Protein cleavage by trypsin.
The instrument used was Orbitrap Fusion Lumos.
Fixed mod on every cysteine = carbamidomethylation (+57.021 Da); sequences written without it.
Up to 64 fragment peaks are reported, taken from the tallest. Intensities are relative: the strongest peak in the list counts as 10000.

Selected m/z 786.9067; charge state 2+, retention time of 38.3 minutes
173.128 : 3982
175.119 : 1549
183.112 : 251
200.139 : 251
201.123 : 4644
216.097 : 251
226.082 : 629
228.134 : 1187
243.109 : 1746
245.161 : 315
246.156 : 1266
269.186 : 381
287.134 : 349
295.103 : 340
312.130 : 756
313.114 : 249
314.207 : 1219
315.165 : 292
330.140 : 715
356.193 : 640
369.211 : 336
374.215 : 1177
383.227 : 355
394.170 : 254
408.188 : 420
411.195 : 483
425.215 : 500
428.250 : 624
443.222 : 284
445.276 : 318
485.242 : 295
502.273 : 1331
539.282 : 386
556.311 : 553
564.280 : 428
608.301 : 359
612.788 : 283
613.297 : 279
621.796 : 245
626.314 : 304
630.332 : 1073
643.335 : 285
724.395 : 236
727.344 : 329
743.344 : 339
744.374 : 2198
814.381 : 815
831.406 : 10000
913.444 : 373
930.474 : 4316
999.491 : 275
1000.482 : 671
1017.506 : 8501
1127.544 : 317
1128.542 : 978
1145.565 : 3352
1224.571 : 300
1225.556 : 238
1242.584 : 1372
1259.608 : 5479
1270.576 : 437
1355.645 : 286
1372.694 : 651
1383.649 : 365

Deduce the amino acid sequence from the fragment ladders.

The precursor ion at m/z 786.9067 carries charge 2+, so its neutral mass is 1571.799 Da.

The y series goes from the C-terminus, and its starting value is water plus a proton (19.018):
y1 175.119: +156.101 = R
y2 246.156: +71.037 = A
y3 374.215: +128.059 = Q
y4 502.273: +128.058 = Q
y5 630.332: +128.059 = Q
y6 744.374: +114.042 = N
y7 831.406: +87.032 = S
y8 930.474: +99.068 = V
y9 1017.506: +87.032 = S
y10 1145.565: +128.059 = Q
y11 1259.608: +114.043 = N
y12 1372.694: +113.086 = L/I
Last y -> MH+ (whole peptide): 200.11 = tentatively L/I + S, or T + V, order unknown

For the b series, read from the N-terminus and start from a proton (1.007):
b2 201.123: +200.116 = tentatively L/I + S, or T + V, order unknown
b3 314.207: +113.084 = L/I
b4 428.250: +114.043 = N
b5 556.311: +128.061 = Q
b6 643.335: +87.024 = S

These steps get as far as {200.116}LNQSVSNQQQAR, leaving the gaps open. Each L may be isoleucine.

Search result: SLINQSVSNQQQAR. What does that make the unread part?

200.116 Da is SL, whose residues add up to 200.116.
Calculated mass 1571.802 Da; observed 1571.799 Da.

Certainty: confident, 99%
Ions assigned: a2 at 173.128, y1 at 175.119, b2-H2O at 183.112, IN-CO internal at 200.139, b2 at 201.123, QS internal at 216.097, IN internal at 228.134, NQ internal at 243.109, y2 at 246.156, NQS-H2O internal at 312.130, b3 at 314.207, QSV internal at 315.165, NQS internal at 330.140, INQ internal at 356.193, y3 at 374.215, b4 at 428.250, INQS internal at 443.222, y4-NH3 at 485.242, y4 at 502.273, b5-NH3 at 539.282, b5 at 556.311, y10-H2O^2 at 564.280, y11-NH3^2 at 621.796, b6-NH3 at 626.314, y5 at 630.332, b6 at 643.335, b7-H2O at 724.395, y6-NH3 at 727.344, y6 at 744.374, y7-NH3 at 814.381, y7 at 831.406, y8-NH3 at 913.444, y8 at 930.474, y9-H2O at 999.491, y9-NH3 at 1000.482, y9 at 1017.506, y10-NH3 at 1128.542, y10 at 1145.565, y11-NH3 at 1242.584, y11 at 1259.608, y12 at 1372.694